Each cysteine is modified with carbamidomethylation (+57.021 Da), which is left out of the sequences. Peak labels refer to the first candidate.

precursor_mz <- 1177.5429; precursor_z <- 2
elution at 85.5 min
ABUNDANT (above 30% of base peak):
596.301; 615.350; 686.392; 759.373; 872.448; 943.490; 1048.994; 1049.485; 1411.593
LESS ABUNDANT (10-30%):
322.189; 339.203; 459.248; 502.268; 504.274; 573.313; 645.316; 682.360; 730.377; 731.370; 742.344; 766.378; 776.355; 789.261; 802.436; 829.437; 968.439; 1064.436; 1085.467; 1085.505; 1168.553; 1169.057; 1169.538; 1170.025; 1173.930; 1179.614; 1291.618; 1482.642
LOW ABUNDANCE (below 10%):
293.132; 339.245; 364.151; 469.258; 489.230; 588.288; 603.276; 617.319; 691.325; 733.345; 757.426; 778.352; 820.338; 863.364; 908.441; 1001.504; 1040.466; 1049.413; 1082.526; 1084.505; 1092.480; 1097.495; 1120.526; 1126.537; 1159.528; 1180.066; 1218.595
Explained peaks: 322.19: y2 +FR; 459.25: y3 +H; 588.29: y4 +E; 645.32: y5 +G; 776.36: y6 +M; 1064.44: y9 +GCA; 1411.59: y12 +PYS; 1482.64: y13 +A; 1048.99: y18++; 1084.51: y19++ +A; 596.30: b6; 759.37: b7 +Y; 872.45: b8 +L; 943.49: b9 +A; 1040.47: y18-NH3++; 742.34: b7-NH3; 731.37: a7; 1168.55: precursor-H2O++; 339.20: internal-PLQ; 502.27: internal-PLQY; 615.35: internal-PLQYL; 686.39: internal-PLQYLA; 1169.06: precursor-H2O++ M+1
First choice: DAAPLQYLAPYSGCAMGEHFR
Conf.: almost certain, 99%
PTMs: only the fixed ones
Chemical formula: C104H152N28O31S2
Calculated mass: 2353.0620 Da
Precursor error: +3.9 ppm
Explained intensity: 57%
Backbone bonds with an ion: 12 of 20
Termini: one end was not made by the enzyme

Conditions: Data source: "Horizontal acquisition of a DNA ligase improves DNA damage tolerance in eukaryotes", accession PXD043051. Organism of origin: Adineta vaga. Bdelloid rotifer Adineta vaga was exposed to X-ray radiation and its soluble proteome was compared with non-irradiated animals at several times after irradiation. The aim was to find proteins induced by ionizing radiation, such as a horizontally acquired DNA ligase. Experimental condition: material: whole animal soluble protein extract. The proteins underwent trypsin digestion. The spectra were recorded on timsTOF Pro.